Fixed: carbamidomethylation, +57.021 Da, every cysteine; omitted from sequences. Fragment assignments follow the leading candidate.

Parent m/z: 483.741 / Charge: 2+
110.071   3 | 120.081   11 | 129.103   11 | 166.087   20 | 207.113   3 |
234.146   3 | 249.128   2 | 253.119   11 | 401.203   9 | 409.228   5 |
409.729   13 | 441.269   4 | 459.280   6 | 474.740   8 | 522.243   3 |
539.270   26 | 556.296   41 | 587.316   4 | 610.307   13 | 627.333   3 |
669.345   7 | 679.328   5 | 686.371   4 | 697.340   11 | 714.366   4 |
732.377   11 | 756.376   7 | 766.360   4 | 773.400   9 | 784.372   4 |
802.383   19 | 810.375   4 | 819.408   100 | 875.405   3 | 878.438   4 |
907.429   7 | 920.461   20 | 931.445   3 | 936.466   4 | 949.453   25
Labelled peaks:
| m/z | ion |
|---|---|
| 166.087 | y1 |
| 253.119 | y2 |
| 810.375 | y7 |
| 441.269 | b3 |
| 556.296 | b4 |
| 627.333 | b5 |
| 714.366 | b6 |
| 401.203 | b7 2+ |
| 539.270 | b4-NH3 |
| 610.307 | b5-NH3 |
| 697.340 | b6-NH3 |
| 784.372 | b7-NH3 |
| 686.371 | a6 |
| 474.740 | precursor-H2O 2+ |
| 120.081 | immonium F |
Ranking: {"RQRDASSF": "firm"}
Mods: none
Chemical formula: C39H63N15O14
Taxon: Caenorhabditis elegans

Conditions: The sample material stems from Caenorhabditis elegans. Experimental condition: strain: syp-4::ha(ie29); gfp::cosa-1(meIs8); genotype: HA-tagged SYP-4, GFP-tagged COSA-1; material: meiotic nuclei from germline; time: young adult (48 hours after L1); medium: peptone-enriched nematode growth medium with E. coli OP50; treatment: bait: anti-HA antibody (SYP-4::HA); extract: anti-HA immunoprecipitation, in-gel digestion. Proteolytic enzyme: chymotrypsin.